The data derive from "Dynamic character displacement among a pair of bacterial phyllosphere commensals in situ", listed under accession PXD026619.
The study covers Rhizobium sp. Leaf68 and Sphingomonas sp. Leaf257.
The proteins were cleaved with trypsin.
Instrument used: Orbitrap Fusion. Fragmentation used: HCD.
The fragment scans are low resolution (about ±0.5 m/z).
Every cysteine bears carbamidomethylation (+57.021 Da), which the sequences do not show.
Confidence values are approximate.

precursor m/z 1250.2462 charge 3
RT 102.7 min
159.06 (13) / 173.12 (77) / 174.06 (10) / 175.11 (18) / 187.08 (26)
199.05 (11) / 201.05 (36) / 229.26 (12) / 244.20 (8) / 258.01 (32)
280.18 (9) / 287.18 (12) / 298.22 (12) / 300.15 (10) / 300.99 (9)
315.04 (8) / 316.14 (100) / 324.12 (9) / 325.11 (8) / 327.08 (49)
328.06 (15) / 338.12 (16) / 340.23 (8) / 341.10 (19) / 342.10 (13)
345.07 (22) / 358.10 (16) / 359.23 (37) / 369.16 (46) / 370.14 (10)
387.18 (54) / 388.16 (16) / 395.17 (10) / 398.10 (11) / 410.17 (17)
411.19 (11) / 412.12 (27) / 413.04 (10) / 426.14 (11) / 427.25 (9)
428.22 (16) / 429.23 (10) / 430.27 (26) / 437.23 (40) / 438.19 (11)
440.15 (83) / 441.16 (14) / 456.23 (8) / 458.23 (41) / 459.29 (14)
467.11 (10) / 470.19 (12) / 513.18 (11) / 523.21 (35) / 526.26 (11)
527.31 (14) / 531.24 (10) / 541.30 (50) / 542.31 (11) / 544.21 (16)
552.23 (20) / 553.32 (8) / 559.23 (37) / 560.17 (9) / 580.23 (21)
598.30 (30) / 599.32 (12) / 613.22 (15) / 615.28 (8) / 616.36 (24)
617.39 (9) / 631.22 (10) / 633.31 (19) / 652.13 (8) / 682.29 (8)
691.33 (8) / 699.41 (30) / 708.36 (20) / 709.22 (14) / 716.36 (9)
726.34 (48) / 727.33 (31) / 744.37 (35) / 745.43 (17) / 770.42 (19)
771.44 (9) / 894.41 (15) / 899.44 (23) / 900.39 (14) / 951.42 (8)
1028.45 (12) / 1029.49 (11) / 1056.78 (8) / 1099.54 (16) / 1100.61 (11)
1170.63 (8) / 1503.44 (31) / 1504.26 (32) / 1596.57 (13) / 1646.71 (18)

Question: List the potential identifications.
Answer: SIDAATGQPVGDAFAVHGPADVEAACAAAEEAFDVYR (very high, 99%)

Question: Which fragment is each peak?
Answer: [(175.11, "y_1"), (338.12, "y_2"), (437.23, "y_3"), (552.23, "y_4"), (699.41, "y_5"), (770.42, "y_6"), (899.44, "y_7"), (1028.45, "y_8"), (1099.54, "y_9"), (1170.63, "y_10"), (1056.78, "y_20++"), (1503.44, "y_29++"), (1646.71, "y_32++"), (201.05, "b_2"), (316.14, "b_3"), (387.18, "b_4"), (458.23, "b_5"), (559.23, "b_6"), (616.36, "b_7"), (744.37, "b_8"), (682.29, "y_5-NH3"), (298.22, "b_3-H2O"), (369.16, "b_4-H2O"), (440.15, "b_5-H2O"), (541.30, "b_6-H2O"), (598.30, "b_7-H2O"), (726.34, "b_8-H2O"), (173.12, "a_2"), (359.23, "a_4"), (430.27, "a_5"), (531.24, "a_6"), (716.36, "a_8"), (370.14, "b_4-H2O iso1"), (388.16, "b_4 iso1"), (438.19, "y_3 iso1"), (441.16, "b_5-H2O iso1"), (459.29, "b_5 iso1"), (542.31, "b_6-H2O iso1"), (553.32, "y_4 iso1"), (560.17, "b_6 iso1"), (599.32, "b_7-H2O iso1"), (617.39, "b_7 iso1"), (745.43, "b_8 iso1"), (771.44, "y_6 iso1"), (900.39, "y_7 iso1"), (1100.61, "y_9 iso1")]

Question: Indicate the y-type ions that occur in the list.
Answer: y1, y2, y3, y4, y5, y6, y7, y8, y9, y10, y20, y29 and y32.

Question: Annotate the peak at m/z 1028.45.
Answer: m/z 1028.45 is identified as y_8, representing the last 8 residues (EEAFDVYR), charge 1+.